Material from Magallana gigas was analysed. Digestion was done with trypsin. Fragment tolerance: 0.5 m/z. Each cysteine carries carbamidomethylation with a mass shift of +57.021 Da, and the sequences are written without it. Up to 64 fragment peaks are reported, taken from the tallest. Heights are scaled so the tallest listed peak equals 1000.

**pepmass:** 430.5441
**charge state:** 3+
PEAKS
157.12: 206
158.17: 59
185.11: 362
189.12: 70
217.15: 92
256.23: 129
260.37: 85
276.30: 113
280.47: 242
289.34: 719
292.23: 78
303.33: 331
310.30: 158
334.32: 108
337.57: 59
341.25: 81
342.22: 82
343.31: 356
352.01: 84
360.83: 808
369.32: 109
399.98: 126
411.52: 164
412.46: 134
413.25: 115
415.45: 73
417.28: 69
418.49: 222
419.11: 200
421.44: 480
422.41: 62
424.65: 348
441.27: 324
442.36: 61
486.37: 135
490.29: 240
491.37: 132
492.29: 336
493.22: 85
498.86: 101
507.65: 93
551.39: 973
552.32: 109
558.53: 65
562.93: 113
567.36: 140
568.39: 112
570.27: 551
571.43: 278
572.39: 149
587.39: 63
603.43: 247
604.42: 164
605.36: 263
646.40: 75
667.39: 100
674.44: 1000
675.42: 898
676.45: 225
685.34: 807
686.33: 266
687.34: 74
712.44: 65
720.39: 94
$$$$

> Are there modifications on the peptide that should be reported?
No, none to report.

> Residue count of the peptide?
Its length is 10 residues.

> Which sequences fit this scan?
FKSEIDEMYK
Estimated probability: 90%
Other contenders: none found

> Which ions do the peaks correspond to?
b2 276.30
y2-H2O 292.23
b5 2+ 303.33
y2 310.30
y5 2+ 343.31
b6 2+ 360.83
y6 2+ 399.98
parent-H2O 3+ 424.65
y3 441.27
y3 M+1 442.36
b4 492.29
b4 M+1 493.22
y4 570.27
y4 M+1 571.43
b5-H2O 587.39
b5 605.36
y5 685.34
y5 M+1 686.33
b6 720.39